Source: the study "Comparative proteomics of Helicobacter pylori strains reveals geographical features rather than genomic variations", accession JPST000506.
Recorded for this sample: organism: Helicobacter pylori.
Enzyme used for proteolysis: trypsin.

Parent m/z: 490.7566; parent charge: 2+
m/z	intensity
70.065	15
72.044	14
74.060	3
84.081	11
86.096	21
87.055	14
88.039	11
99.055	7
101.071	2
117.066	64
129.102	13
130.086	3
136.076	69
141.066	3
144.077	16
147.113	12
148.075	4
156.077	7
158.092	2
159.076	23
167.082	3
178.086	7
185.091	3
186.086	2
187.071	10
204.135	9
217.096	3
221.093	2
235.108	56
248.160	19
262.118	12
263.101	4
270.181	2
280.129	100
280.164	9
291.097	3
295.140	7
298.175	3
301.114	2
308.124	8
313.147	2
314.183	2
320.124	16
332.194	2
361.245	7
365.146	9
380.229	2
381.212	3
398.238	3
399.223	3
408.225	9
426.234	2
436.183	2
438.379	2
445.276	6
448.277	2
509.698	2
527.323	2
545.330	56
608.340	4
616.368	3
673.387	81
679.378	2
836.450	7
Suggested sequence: (cam)-SYGAPSITK 0.85
PTMs: carbamidomethylation on the N-terminus
Molecular formula: C43H69N11O15
Calculated monoisotopic mass: 979.4975 Da
Cleavages seen: 8 of 8
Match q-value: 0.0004
Protein: Chaperonin GroEL (groEL, P42383)
Location: 42-50
Taxon: Helicobacter pylori
Order taken from the database: none
Fragment matches: 147.113: y1; 248.160: y2; 361.245: y3; 448.277: y4; 545.330: y5; 616.368: y6; 673.387: y7; 836.450: y8; 308.124: b2; 365.146: b3; 436.183: b4; 129.102: y1-H2O; 130.086: y1-NH3; 527.323: y5-H2O; 117.066: a1; 280.129: a2; 167.082: PS-H2O internal; 185.091: PS internal; 221.093: YG internal; 280.164: PSI-H2O internal; 298.175: PSI internal; 399.223: PSIT internal; 70.065: imm(P); 74.060: imm(T); 84.081: imm(K-NH3); 86.096: imm(L/I); 136.076: imm(Y)